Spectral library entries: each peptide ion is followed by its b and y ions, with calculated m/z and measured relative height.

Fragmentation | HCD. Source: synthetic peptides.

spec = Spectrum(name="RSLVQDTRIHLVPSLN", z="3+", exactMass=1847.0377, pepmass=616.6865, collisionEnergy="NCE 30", Mz=[133.06,246.14,333.18,430.23,529.30,535.31,575.34,603.84,660.38,699.38,709.91,779.44,801.96,802.96,858.50], abundance=[23,9,2,29,9,4,2,12,23,12,100,1,22,6,17], ann=["y1","y2","y3","y4","y5","b9^2","y10^2","b10^2","b11^2","b6","b12^2","y7","b14^2","y14^2","b15^2"])

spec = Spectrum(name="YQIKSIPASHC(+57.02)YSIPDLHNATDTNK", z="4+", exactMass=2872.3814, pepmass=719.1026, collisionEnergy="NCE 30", Mz=[147.11,261.16,292.13,362.20,405.21,450.71,477.23,507.25,563.31,578.28,613.29,620.34,629.29,643.32,649.32,704.35,713.35,714.33,724.85,733.42,742.37,763.36,768.37,794.88,823.73,824.91,861.43,874.90,900.42,930.95,1013.50,1070.99,1225.58], abundance=[21,8,100,33,21,46,8,79,8,12,54,12,17,17,25,8,12,29,12,17,12,75,17,12,12,21,12,12,21,42,4,17,25], ann=["y1","y2","b2","y3","b3","y8^2","y4","y9^2","b10^2","y5","y11^2","b5","y16^3","b11^2","y6","b18^3","y13^2","y19^3","b12^2","b6","b19^3","y7","b13^2","y14^2","y22^3","b14^2","y23^3","y15^2","y8","b16^2","y9","y19^2","y11"])

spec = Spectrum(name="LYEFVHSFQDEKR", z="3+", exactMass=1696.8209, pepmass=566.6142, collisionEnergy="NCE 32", Mz=[175.12,277.15,303.21,406.20,432.26,455.22,523.75,547.28,573.29,646.82,675.34,711.34,792.88,822.41,909.44,1046.50,1145.57,1292.64], abundance=[35,27,33,8,17,6,77,11,30,43,10,100,78,28,70,49,7,5], ann=["y1","b2","y2","b3","y3","y7^2","y8^2","y4","y9^2","y10^2","y5","y11^2","y12^2","y6","y7","y8","y9","y10"])

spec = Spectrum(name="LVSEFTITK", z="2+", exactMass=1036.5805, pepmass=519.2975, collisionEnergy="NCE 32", Mz=[147.11,213.16,248.16,300.19,361.24,462.29,609.36,738.40,825.44,924.50], abundance=[2,23,10,2,8,7,14,6,100,11], ann=["y1","b2","y2","b3","y3","y4","y5","y6","y7","y8"])

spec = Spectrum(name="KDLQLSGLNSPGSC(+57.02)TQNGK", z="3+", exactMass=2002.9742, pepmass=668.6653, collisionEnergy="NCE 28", Mz=[147.11,204.13,318.18,357.21,397.68,446.24,474.71,485.27,518.23,528.79,547.28,598.36,685.39,707.31,742.41,794.35,851.37,855.49,948.42,969.54,1035.45,1056.57,1149.50], abundance=[3,4,7,3,1,3,100,11,16,25,7,11,6,10,13,11,27,22,67,18,8,23,3], ann=["y1","y2","y3","b3","y7^2","y4","y9^2","b4","y10^2","b10^2","y5","b5","b6","y6","b7","y7","y8","b8","y9","b9","y10","b10","y11"])

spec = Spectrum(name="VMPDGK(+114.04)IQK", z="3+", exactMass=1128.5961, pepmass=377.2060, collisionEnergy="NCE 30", Mz=[147.11,231.12,275.17,315.70,388.26,401.72,443.20,450.25,515.77,630.39,687.41,802.44,899.49], abundance=[41,28,22,3,25,1,1,100,2,14,48,82,11], ann=["y1","b2","y2","y4^2","y3","y6^2","b4","y7^2","y8^2","y4","y5","y6","y7"])

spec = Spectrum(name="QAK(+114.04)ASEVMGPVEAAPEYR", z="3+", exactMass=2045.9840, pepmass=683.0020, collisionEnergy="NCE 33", Mz=[175.12,200.10,282.64,338.18,365.18,442.24,467.22,513.28,516.26,564.28,600.31,635.31,706.35,729.35,742.36,828.42,835.39,924.45,934.46,959.46,1016.48,1031.52,1088.54,1219.58], abundance=[15,4,9,31,2,8,3,4,13,71,3,54,86,5,3,9,100,3,31,8,10,34,36,8], ann=["y1","b2","y4^2","y2","b6^2","b3","y3","b4","y9^2","y4","b5","y5","y6","b6","b14^2","b7","y7","y16^2","y8","b8","b9","y9","y10","y11"])

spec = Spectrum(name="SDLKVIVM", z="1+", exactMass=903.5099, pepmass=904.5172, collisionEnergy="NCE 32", Mz=[203.07,249.13,316.15,444.25,543.31,589.37,656.40,702.46,755.47], abundance=[4,3,17,27,100,4,42,3,13], ann=["b2","y2","b3","b4","b5","y5","b6","y6","b7"])

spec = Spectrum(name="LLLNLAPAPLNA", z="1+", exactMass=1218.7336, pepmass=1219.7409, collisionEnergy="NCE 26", Mz=[204.10,414.23,454.30,485.27,567.39,582.32,638.42,653.36,735.48,766.45,806.51,880.49,1016.65,1130.69], abundance=[2,44,6,3,5,100,14,20,3,2,9,1,2,1], ann=["y2","y4","b4","y5","b5","y6","b6","y7","b7","y8","b8","y9","b10","b11"])

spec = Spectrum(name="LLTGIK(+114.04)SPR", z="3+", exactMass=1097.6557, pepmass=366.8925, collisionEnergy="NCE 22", Mz=[175.12,227.18,272.17,301.17,328.22,357.72,359.20,370.74,385.24,386.23,436.75,493.29,498.33,601.34,714.43,771.45,872.49], abundance=[2,22,12,14,2,15,35,1,5,17,100,21,2,29,4,7,1], ann=["y1","b2","y2","y4^2","b3","y5^2","y3","b6^2","b4","y6^2","y7^2","y8^2","b5","y4","y5","y6","y7"])